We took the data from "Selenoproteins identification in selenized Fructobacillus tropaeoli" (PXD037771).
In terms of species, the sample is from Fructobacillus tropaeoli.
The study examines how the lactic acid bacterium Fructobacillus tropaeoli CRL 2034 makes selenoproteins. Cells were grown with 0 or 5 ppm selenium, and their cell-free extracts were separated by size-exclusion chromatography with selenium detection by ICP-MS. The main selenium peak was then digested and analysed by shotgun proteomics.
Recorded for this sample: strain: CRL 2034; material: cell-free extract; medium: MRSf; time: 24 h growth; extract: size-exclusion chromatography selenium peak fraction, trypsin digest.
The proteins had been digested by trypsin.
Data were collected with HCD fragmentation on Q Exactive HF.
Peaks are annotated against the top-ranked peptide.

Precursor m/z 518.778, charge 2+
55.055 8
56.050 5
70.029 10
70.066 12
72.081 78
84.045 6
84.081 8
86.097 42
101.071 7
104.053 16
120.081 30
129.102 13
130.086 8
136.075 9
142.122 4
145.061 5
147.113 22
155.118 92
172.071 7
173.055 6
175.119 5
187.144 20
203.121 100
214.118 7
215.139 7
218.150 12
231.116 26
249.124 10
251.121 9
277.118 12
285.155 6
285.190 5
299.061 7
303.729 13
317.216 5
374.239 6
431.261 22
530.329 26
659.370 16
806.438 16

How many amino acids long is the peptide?
Length: 10 residues.

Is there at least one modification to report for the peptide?
No.

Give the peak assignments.
147.11: y1 +K, 218.15: y2 +A, 317.22: y3 +V, 374.24: y4 +G, 431.26: y5 +G, 530.33: y6 +V, 659.37: y7 +E, 806.44: y8 +F, 231.12: b2 +VM, 129.10: y1-H2O, 130.09: y1-NH3, 203.12: a2, 214.12: int(VGG), 249.12: int(FE-CO), 277.12: int(FE), 285.16: int(GGVA), 72.08: imm V, 84.05: imm E-H2O, 84.08: imm K-NH3, 104.05: imm M, 120.08: imm F

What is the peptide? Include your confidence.
VMFEVGGVAK
Reliability: high, 99%

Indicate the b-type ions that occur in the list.
b2.

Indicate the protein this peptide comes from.
Large ribosomal subunit protein uL16 (rplP, A0A3F3H0A0), residues 102 to 111.

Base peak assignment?
m/z 203.121 is assigned as a2, that is, the first 2 residues (VM), charge 1+, minus CO.